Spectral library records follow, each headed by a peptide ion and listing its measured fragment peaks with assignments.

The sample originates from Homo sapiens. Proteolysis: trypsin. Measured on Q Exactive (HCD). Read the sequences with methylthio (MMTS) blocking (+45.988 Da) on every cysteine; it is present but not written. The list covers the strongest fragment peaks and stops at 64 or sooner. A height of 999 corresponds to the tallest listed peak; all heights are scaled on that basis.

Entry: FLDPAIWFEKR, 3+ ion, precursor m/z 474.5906
102.056 ... 28 = immonium E
103.055 ... 66
110.072 ... 25
111.044 ... 18
120.081 ... 999 = immonium F
129.102 ... 79
130.050 ... 27
131.070 ... 20
132.081 ... 18
133.086 ... 120
136.076 ... 25
141.102 ... 114 = int. PA-28
157.087 ... 21
157.133 ... 19
159.091 ... 110 = immonium W
169.097 ... 189 = int. PA
175.119 ... 142 = y1
185.092 ... 72 = int. DP-28
195.123 ... 19
201.124 ... 54
213.087 ... 84 = int. DP
220.974 ... 23
233.165 ... 252 = a2
239.088 ... 173
256.129 ... 20
261.159 ... 22 = b2
266.112 ... 22
275.123 ... 27
282.181 ... 24 = int. PAI
284.124 ... 254 = int. DPA
303.213 ... 133 = y2
318.946 ... 29
397.207 ... 27 = int. LDPA
410.178 ... 28
414.271 ... 25
432.258 ... 25 = y3
523.794 ... 27 = y8(2+)
579.323 ... 129 = y4
765.404 ... 294 = y5
878.489 ... 119 = y6
949.521 ... 67 = y7
Confidence: confident

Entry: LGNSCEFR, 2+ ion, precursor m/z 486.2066
70.066 ... 195
71.086 ... 22
72.081 ... 204
74.061 ... 24
75.045 ... 25
84.045 ... 61 = immonium E-18
84.081 ... 109
85.101 ... 16
86.097 ... 999 = immonium L/I
87.056 ... 178 = immonium N
88.040 ... 28
101.071 ... 30
102.056 ... 66 = immonium E
110.072 ... 69
112.087 ... 15 = immonium R-17
113.060 ... 15
116.071 ... 26
118.087 ... 22
120.081 ... 165 = immonium F
129.054 ... 25
129.102 ... 146
130.086 ... 76
131.070 ... 29
136.075 ... 104
143.118 ... 124 = a2
147.113 ... 97
155.070 ... 17
157.061 ... 21
157.085 ... 16
157.134 ... 58
158.093 ... 62 = y1-17
171.113 ... 151 = b2
172.072 ... 20 = int. GN
173.128 ... 60
175.119 ... 151 = y1
185.128 ... 22
187.108 ... 23
201.124 ... 49
202.082 ... 28 = int. NS
215.139 ... 16
226.083 ... 17
227.103 ... 17
228.134 ... 19
240.134 ... 18
244.093 ... 23
305.160 ... 30 = y2-17
322.187 ... 187 = y2
363.079 ... 17
451.226 ... 99 = y3
600.227 ... 67 = y4
609.248 ... 20
687.257 ... 93 = y5
697.243 ... 19
801.304 ... 61 = y6
841.285 ... 19
858.321 ... 94 = y7
859.313 ... 26
Confidence: confident

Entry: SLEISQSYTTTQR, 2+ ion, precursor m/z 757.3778
110.072 ... 55
112.087 ... 30 = immonium R-17
129.102 ... 99
136.076 ... 56 = immonium Y
147.113 ... 47
158.092 ... 34 = y1-17
167.056 ... 62
173.128 ... 999 = a2
175.119 ... 157 = y1
183.113 ... 26 = b2-18
197.129 ... 88
198.088 ... 46 = int. SQ-18
199.072 ... 32
201.123 ... 740 = b2
215.139 ... 140 = int. LE-28
216.098 ... 81 = int. SQ
218.150 ... 38
225.044 ... 31
225.124 ... 35 = int. LE-18
230.114 ... 43 = int. TQ
239.095 ... 62
243.134 ... 98 = int. LE
256.177 ... 28
285.120 ... 38 = int. SQS-18
286.150 ... 33 = y2-17
294.145 ... 26
299.062 ... 186
302.172 ... 29 = a3
303.129 ... 26 = int. SQS
303.178 ... 47 = y2
312.154 ... 76 = b3-18
330.166 ... 389 = b3
344.976 ... 36
355.070 ... 34
359.028 ... 130
374.239 ... 32
387.198 ... 29 = y3-17
404.225 ... 69 = y3
415.036 ... 40
443.248 ... 25 = b4
452.299 ... 54
487.250 ... 29
505.274 ... 96 = y4
523.372 ... 35
551.366 ... 72
604.291 ... 27
606.322 ... 168 = y5
652.412 ... 29
769.386 ... 163 = y6
833.401 ... 52
838.395 ... 26
856.415 ... 282 = y7
966.459 ... 28 = y8-18
967.450 ... 58 = y8-17
984.474 ... 136 = y8
1027.480 ... 25
1039.547 ... 41
1053.491 ... 43 = y9-18
1054.490 ... 52 = y9-17
1055.478 ... 32
1071.508 ... 409 = y9
1184.589 ... 109 = y10
1186.589 ... 34
1313.629 ... 34 = y11
Confidence: confident